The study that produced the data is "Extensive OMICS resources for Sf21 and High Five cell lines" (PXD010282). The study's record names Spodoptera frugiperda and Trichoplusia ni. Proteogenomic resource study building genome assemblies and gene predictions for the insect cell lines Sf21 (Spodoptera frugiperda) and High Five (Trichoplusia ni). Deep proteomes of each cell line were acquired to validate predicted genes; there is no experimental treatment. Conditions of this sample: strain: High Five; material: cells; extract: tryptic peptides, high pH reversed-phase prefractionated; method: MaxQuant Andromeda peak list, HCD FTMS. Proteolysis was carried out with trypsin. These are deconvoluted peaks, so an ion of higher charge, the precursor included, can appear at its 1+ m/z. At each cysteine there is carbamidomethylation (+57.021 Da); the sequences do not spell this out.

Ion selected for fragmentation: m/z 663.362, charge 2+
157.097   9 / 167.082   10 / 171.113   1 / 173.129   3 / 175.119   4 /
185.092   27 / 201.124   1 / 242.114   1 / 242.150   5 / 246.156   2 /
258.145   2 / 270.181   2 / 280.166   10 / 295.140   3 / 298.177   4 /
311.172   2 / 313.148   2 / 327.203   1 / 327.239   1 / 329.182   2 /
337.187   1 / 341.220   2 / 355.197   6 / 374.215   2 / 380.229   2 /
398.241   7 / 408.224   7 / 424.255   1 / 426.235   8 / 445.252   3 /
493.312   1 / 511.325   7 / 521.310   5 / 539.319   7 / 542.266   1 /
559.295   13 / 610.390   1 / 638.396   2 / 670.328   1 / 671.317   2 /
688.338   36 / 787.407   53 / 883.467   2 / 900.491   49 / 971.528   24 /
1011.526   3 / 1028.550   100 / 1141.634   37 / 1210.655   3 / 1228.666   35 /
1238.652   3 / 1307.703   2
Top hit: PSIGALVENAQAR - confident
Formula: C56H96N18O19
Backbone bonds with an ion: 12 of 12
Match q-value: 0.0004
Protein: Guanine nucleotide-binding protein-like 3 homolog (LOC113502427, A0A7E5WGH2)
Location: 98-110
Species: Trichoplusia ni
Neutral mass: 1324.709 Da
Assigned peaks: 175.119: y1; 246.156: y2; 374.215: y3; 445.252: y4; 559.295: y5; 688.338: y6; 787.407: y7; 900.491: y8; 971.528: y9; 1028.550: y10; 1141.634: y11; 1228.666: y12; 185.092: b2; 298.177: b3; 355.197: b4; 426.235: b5; 539.319: b6; 542.266: y5-17; 670.328: y6-18; 671.317: y6-17; 883.467: y8-17; 1011.526: y10-17; 1210.655: y12-18; 167.082: b2-18; 280.166: b3-18; 337.187: b4-18; 408.224: b5-18; 521.310: b6-18; 157.097: a2; 270.181: a3; 327.203: a4; 398.241: a5; 511.325: a6; 171.113: int IG; 173.129: int SI-28; 201.124: int SI; 242.150: int IGA; 258.145: int SIG; 329.182: int SIGA; 341.220: int GALV